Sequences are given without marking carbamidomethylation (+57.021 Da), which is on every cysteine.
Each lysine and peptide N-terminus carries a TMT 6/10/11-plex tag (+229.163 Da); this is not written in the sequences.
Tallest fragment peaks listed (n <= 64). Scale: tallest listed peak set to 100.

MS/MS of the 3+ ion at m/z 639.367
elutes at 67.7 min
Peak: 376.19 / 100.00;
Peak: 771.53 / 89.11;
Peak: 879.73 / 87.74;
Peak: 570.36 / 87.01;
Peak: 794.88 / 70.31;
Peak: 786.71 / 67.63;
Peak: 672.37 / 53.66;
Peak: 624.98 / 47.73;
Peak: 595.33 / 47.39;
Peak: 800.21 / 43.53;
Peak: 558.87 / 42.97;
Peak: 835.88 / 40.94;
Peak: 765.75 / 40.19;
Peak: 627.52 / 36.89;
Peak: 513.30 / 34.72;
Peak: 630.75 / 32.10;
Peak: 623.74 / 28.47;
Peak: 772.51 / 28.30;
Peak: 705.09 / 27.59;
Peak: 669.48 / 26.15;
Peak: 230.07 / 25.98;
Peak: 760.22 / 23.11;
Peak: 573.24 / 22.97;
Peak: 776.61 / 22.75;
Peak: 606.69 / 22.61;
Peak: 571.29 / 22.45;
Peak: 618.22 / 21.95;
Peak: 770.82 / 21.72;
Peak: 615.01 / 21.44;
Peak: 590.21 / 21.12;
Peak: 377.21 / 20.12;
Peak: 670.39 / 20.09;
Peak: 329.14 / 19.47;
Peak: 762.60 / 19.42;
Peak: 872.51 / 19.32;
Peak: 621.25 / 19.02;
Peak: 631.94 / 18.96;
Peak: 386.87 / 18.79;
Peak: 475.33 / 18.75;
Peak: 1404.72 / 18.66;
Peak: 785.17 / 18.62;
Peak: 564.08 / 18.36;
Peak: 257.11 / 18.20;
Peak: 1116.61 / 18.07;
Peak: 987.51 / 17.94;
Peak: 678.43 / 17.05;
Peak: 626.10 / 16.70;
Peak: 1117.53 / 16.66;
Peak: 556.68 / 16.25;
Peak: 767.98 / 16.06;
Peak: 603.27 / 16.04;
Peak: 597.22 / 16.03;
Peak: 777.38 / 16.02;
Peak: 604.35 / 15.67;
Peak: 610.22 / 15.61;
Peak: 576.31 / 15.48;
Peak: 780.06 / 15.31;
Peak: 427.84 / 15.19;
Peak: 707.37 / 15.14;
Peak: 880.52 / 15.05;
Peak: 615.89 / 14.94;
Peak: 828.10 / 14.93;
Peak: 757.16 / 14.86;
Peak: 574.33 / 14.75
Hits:
1. VPVFVTDEMVGHK (prob. 99%)
Mods: only the fixed ones | Molecular formula: C82[13C]8H144N18[15N]2O23S | Matched intensity: 42% | Backbone bonds with an ion: 10 of 12 | Source protein: Small ribosomal subunit protein uS19 (rpsS, P0A7U5) | Position in protein: 58-70 | Species: Escherichia coli | Measured neutral mass: 1915.079 Da | Termini: one end was not made by the enzyme | Residues the ladder does not order: P2-F4
Ion assignments:
y1+	376.19
y2+	513.30
y2++	257.11
y3+	570.36
y4+	669.48
y5+	800.21
y8++	573.24
y12++	794.88
b1+	329.14
b4+	672.37
b5+	771.53
b6+	872.51
b7+	987.51
b8+	1116.61
b8++	558.87
b12++	770.82
b6-H2O++	427.84
y1+ iso1	377.21
y3+ iso1	571.29
b5+ iso1	772.51

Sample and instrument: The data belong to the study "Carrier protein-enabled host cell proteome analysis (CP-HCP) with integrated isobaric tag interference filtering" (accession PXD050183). Source species: Escherichia coli. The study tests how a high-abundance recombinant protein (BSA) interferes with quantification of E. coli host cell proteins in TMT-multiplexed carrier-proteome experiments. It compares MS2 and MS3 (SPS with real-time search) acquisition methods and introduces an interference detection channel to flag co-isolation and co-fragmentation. The digestion used trypsin. Which instrument and fragmentation? Orbitrap Fusion and CID. Fragment tolerance: 0.5 m/z.